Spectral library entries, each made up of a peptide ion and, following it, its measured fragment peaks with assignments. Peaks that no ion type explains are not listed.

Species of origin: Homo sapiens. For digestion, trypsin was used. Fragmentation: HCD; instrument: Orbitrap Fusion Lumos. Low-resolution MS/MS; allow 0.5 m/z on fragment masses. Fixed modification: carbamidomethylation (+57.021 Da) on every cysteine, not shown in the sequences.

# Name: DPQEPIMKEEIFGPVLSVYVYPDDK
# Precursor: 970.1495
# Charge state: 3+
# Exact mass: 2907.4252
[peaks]
	474.21,"1000" = y4
	637.26,"638" = y5
	470.14,"597" = b4
	1085.54,"590" = y9
	1198.56,"506" = y10
	899.45,"438" = y7
	1199.59,"382" = y10 iso1
	1086.59,"334" = y9 iso1
	599.41,"315" = b10^2
	341.14,"295" = b3
	1394.75,"285" = y12
	900.43,"263" = y7 iso1
	736.30,"256" = y6
	1451.65,"254" = y13
	262.11,"252" = y2
	1452.69,"251" = y13 iso1
	475.22,"235" = y4 iso1
	1197.53,"230" = b10
	1395.73,"199" = y12 iso1
	638.27,"192" = y5 iso1
	185.10,"190" = a2
	1310.59,"188" = b11
Estimated confidence: confident, 99%

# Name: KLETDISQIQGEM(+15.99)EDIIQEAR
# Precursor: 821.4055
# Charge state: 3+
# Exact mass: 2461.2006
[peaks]
	915.46,"1000" = b8
	503.20,"797" = y4
	616.33,"792" = y5
	844.46,"634" = y7
	1306.58,"633" = y11
	1028.60,"579" = b9
	700.40,"568" = b6
	973.49,"562" = y8
	1307.61,"511" = y11 iso1
	916.46,"472" = b8 iso1
	246.15,"390" = y2
	729.38,"377" = y6
	1156.63,"376" = b10
	1029.55,"372" = b9 iso1
	375.19,"367" = y3
	1120.51,"345" = y9
	974.48,"332" = y8 iso1
	617.30,"328" = y5 iso1
	845.44,"295" = y7 iso1
	587.27,"261" = b5
	1121.52,"237" = y9 iso1
	769.38,"221" = b7-18
	787.37,"216" = b7
	242.14,"213" = b2
	1434.65,"195" = y12
	897.43,"195" = b8-18
	1157.59,"193" = b10 iso1
	701.39,"185" = b6 iso1
	730.43,"174" = y6 iso1
	504.23,"173" = y4 iso1
	561.04,"159" = y9^2
Estimated confidence: confident, 99%